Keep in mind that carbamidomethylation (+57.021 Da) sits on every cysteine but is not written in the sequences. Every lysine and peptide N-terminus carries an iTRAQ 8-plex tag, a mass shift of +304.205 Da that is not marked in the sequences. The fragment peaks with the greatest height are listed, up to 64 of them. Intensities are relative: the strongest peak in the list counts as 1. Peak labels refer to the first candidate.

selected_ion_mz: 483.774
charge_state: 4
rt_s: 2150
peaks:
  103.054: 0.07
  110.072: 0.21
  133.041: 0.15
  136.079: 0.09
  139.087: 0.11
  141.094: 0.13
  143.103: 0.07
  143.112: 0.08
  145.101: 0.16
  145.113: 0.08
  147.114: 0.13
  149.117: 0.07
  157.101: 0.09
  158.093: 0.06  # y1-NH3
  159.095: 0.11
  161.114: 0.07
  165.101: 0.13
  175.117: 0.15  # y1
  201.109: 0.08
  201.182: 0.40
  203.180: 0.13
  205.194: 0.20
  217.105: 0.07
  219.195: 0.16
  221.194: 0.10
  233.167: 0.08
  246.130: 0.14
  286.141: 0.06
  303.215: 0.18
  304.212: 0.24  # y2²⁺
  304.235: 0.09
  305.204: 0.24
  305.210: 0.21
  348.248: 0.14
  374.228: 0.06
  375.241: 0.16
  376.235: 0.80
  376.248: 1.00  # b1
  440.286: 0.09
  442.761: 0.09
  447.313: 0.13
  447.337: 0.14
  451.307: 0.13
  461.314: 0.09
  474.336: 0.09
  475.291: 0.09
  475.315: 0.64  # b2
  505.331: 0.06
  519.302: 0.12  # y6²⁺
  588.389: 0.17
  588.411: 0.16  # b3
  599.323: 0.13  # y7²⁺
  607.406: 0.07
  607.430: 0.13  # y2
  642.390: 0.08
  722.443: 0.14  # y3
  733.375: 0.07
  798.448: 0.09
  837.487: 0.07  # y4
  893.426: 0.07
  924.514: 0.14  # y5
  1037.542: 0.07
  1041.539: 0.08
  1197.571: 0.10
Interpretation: AVLFCLSDDKR (99%)
Modified residues: only the fixed ones
Molecular formula: C71[13C]14H142N22[15N]2O24S
Calculated mass: 1931.0760 Da
Matched intensity: 30%
Backbone bonds with an ion: 10 of 10
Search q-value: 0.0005
Precursor neutral mass: 1931.067 Da
Order not shown by the fragments: none

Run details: Sample from Felis catus. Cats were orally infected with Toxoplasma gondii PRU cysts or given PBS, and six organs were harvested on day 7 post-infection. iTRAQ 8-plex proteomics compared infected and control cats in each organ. Sample details: time: 7 days post-infection. Protease: trypsin. The instrument used was TripleTOF 5600.